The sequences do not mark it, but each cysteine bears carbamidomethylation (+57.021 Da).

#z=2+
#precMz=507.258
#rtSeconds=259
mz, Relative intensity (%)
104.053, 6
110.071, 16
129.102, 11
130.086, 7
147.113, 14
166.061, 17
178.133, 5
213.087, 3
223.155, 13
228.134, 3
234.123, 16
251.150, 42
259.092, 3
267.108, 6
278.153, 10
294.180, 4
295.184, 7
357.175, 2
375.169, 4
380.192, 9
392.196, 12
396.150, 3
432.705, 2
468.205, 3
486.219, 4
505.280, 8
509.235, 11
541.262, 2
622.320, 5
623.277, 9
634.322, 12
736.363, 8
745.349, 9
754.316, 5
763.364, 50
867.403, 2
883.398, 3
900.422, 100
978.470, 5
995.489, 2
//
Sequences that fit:
- LHEEINMK, 0.99
Formula: C43H72N12O14S
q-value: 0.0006
Residues whose order the peaks leave open: none
Fragment ions: 900.42 y7, 763.36 y6, 251.15 b2, 110.07 imm. H, 147.11 y1, 223.16 a2, 392.20 y3, 634.32 y5, 129.10 y1-H2O, 509.24 b4, 278.15 y2, 380.19 b3, 745.35 y6-H2O, 736.36 b6, 505.28 y4, 130.09 y1-NH3, 104.05 imm. M, 267.11 HE internal, 622.32 b5, 486.22 EEIN internal, 375.17 y3-NH3, 228.13 IN internal, 883.40 y7-NH3, 259.09 EE internal, 396.15 HEE internal, 867.40 b7, 357.18 EIN internal

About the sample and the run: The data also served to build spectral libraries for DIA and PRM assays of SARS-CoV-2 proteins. The protease here was trypsin. MS instrument: Orbitrap Fusion Lumos.